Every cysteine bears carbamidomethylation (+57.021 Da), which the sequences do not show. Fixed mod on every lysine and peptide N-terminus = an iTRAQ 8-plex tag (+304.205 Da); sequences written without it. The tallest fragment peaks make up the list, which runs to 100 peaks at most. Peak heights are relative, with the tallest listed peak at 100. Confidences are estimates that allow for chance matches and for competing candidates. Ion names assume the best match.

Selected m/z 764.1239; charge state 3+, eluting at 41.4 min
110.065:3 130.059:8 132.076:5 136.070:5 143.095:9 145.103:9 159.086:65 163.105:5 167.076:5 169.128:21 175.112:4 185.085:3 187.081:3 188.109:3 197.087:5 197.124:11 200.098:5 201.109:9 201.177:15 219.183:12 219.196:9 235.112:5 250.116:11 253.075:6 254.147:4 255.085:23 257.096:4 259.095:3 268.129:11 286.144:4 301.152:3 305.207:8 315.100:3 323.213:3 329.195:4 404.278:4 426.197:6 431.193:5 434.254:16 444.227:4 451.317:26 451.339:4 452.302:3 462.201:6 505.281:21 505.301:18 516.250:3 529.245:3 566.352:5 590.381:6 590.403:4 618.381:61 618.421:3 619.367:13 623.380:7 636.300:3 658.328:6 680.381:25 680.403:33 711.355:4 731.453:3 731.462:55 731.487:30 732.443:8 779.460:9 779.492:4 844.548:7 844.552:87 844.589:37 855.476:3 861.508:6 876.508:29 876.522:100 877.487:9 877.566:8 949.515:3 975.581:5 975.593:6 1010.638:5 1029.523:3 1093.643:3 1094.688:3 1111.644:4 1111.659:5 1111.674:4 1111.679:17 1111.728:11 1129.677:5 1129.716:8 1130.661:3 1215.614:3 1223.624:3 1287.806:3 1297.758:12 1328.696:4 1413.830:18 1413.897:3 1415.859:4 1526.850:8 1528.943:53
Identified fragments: 618.381 (b3) | 731.462 (b4) | 876.508 (y6) | 451.317 (y1) | 680.381 (y4) | 505.301 (b2) | 434.254 (b1) | 1297.758 (b9-H2O) | 779.460 (y5) | 844.548 (b5) | 590.381 (a3) | 426.197 (internal-PVGGD) | 975.581 (y7) | 1010.638 (b7-H2O) | 566.352 (y2) | 1129.677 (b8) | 1111.674 (b8-H2O)
First choice: EAIILPSTWVPVGGDK, almost certain, 99%
Modifications: only the fixed ones
Elemental formula: C92[13C]14H172N24[15N]2O29
Error: +13.3 ppm
Share of listed intensity explained: 25%
Bonds covered: 12 of 15
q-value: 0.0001
Protein: Cupin type-1 domain-containing protein (Ahy_B03g068481, A0A445AA44)
Precursor neutral mass: 2289.350 Da

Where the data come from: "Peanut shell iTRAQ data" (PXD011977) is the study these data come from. The origin of the sample is Arachis hypogaea. Recorded for this sample: run type: fraction series; material: shell; extract: high-pH reversed-phase peptide fraction; itraq channels: mixed treatment conditions. Proteolysis was carried out with trypsin. Instrument | TripleTOF 5600.